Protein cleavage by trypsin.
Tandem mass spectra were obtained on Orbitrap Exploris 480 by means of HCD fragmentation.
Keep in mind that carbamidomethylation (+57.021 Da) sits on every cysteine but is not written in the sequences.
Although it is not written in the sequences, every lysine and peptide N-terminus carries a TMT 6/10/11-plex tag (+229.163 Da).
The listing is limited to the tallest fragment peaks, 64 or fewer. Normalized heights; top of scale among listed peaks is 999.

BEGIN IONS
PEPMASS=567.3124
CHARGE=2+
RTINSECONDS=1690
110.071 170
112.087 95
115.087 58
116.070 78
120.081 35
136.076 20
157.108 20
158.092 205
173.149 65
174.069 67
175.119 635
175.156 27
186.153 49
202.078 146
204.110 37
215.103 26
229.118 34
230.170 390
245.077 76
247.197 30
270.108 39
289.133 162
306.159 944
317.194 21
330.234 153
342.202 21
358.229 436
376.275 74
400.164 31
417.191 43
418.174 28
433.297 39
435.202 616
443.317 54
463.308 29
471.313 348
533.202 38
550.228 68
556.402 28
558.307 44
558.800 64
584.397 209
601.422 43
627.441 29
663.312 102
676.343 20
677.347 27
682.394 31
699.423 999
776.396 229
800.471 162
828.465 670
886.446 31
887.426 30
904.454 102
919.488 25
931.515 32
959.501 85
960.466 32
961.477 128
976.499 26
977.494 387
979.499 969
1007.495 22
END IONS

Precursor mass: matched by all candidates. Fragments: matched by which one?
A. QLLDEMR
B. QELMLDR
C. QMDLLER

A, namely QLLDEMR.

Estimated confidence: 99%
Annotation: 112.087 imm(R-17), 157.108 y1-18, 158.092 y1-17, 175.119 y1, 229.118 internal LD, 230.170 tag ion, 245.077 internal DE, 289.133 y2-17, 306.159 y2, 330.234 a1, 342.202 internal LLD, 358.229 b1, 417.191 y3-18, 418.174 y3-17, 435.202 y3, 443.317 a2, 471.313 b2, 533.202 y4-17, 550.228 y4, 556.402 a3, 558.307 prec-18(2+), 558.800 prec-17(2+), 584.397 b3, 663.312 y5, 682.394 b4-17, 699.423 b4, 776.396 y6, 800.471 a5, 828.465 b5, 931.515 a6, 959.501 b6